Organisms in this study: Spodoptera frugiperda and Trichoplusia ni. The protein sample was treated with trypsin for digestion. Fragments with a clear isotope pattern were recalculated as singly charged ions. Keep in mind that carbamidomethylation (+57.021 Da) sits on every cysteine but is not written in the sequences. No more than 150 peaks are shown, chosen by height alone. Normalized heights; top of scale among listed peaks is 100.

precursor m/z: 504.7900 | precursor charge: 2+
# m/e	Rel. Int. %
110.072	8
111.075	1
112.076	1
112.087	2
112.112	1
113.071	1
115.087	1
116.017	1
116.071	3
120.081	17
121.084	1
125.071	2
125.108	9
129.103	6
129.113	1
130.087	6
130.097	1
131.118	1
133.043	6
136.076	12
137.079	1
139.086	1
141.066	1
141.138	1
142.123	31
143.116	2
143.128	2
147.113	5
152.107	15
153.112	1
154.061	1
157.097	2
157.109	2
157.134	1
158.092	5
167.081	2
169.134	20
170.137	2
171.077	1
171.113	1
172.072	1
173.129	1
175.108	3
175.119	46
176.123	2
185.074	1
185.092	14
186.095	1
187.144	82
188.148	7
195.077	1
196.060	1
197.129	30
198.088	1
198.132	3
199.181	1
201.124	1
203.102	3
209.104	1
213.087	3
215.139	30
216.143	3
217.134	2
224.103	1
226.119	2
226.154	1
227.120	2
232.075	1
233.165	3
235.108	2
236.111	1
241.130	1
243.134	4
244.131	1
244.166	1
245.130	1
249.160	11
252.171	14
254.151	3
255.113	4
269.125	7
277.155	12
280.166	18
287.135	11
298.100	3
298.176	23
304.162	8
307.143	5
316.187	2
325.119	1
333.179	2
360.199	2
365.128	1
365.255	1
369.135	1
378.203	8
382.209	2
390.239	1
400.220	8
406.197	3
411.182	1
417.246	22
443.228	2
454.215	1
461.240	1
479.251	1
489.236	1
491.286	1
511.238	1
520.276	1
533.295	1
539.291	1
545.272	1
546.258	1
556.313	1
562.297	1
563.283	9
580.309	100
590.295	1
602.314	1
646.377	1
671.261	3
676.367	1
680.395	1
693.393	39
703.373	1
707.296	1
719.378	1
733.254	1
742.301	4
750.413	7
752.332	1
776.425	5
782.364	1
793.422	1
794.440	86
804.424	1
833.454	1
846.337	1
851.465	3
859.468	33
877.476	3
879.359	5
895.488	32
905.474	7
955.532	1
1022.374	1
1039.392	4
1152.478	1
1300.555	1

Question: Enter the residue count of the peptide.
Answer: The peptide has 8 residues.

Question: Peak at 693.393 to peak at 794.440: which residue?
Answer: Gap of 101.047 observed, consistent with residue mass 101.048 for threonine (T).

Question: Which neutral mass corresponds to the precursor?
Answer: 1007.565 Da, i.e. (m/z − 1.00728) × 2.

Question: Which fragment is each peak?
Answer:
immonium R-NH3: 112.087
immonium R: 129.113
immonium Y: 136.076
immonium Y iso1: 137.079
y1-H2O: 157.109
y1-NH3: 158.092
int(TT-CO): 175.108
y1: 175.119
y1 iso1: 176.123
int(TT-H2O): 185.092
int(TT-H2O) iso1: 186.095
a2: 187.144
a2 iso1: 188.148
b2-H2O: 197.129
b2-H2O iso1: 198.132
int(TT): 203.102
b2: 215.139
b2 iso1: 216.143
int(LE): 243.134
int(IY-CO): 249.160
int(IY): 277.155
y2-NH3: 287.135
b3-H2O: 298.176
y2: 304.162
b3: 316.187
int(TIY): 378.203
int(IYL): 390.239
y3-NH3: 400.220
int(YLE): 406.197
y3: 417.246
int(TTIY): 479.251
int(TIYL): 491.286
y4-H2O: 562.297
y4-NH3: 563.283
y4: 580.309
y5-NH3: 676.367
y5: 693.393
y6-H2O: 776.425
y6: 794.440
y7-H2O: 877.476
y7: 895.488

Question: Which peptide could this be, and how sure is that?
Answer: LTTIYLER (prob. 0.99)

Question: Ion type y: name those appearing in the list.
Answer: y1, y2, y3, y4, y5, y6 and y7.